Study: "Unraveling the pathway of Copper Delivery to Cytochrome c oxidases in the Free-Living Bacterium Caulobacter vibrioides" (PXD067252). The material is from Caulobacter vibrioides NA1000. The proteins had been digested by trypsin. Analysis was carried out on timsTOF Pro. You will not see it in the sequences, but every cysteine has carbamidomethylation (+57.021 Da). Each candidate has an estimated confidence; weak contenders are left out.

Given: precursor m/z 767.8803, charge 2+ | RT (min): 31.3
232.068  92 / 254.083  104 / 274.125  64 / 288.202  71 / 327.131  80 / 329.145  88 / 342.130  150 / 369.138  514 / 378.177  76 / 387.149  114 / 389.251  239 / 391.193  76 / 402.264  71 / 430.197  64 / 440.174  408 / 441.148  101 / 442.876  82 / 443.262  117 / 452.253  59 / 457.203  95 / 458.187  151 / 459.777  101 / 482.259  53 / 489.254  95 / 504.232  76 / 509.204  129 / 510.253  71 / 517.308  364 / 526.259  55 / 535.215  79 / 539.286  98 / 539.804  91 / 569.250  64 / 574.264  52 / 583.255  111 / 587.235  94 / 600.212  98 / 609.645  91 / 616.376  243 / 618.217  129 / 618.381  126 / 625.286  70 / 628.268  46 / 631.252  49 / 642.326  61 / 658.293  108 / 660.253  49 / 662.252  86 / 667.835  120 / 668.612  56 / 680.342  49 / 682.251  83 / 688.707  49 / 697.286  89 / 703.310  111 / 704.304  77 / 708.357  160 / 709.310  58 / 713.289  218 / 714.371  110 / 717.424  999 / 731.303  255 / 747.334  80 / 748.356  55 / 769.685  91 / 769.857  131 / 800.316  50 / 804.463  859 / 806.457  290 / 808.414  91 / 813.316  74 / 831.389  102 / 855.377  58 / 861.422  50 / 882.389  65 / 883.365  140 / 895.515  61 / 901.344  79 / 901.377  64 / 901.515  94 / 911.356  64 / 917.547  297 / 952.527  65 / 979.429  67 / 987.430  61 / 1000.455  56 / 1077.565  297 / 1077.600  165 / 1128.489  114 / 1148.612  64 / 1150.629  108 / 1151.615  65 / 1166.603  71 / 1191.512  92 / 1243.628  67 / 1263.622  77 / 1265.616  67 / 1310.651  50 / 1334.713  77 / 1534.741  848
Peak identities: 288.202 y2 +LR | 389.251 y3 +T | 517.308 y4 +Q | 616.376 y5 +V | 717.424 y6 +T | 804.463 y7 +S | 917.547 y8 +L | 1077.565 y9 +C | 539.286 y9++ | 1148.612 y10 +A | 1263.622 y11 +N(+0.98) | 667.835 y12++ +A | 387.149 b4 | 458.187 b5 +A | 618.217 b6 +C | 731.303 b7 +L | 369.138 b4-H2O | 440.174 b5-H2O | 600.212 b6-H2O | 713.289 b7-H2O | 800.316 b8-H2O | 901.377 b9-H2O | 1000.455 b10-H2O | 1128.489 b11-H2O | 703.310 a7 | 1534.741 prec | 329.145 internal-AAN(+0.98)A
Matches: {"EAAN(+0.98)ACLSTVQTLR": 0.98}
Modifications: deamidation on N4
Formula: C62H107N19O24S
Calculated mass: 1533.7457 Da
Error: +0.2 ppm
Share of listed intensity explained: 53%
Bonds covered: 11 of 13
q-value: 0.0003
Source protein: 6,7-dimethyl-8-ribityllumazine synthase 1 (ribH1, Q9A9S4)
Location: 132-145
Measured neutral mass: 1533.746 Da
Stretches of unproven order: E1-A2, L13-R14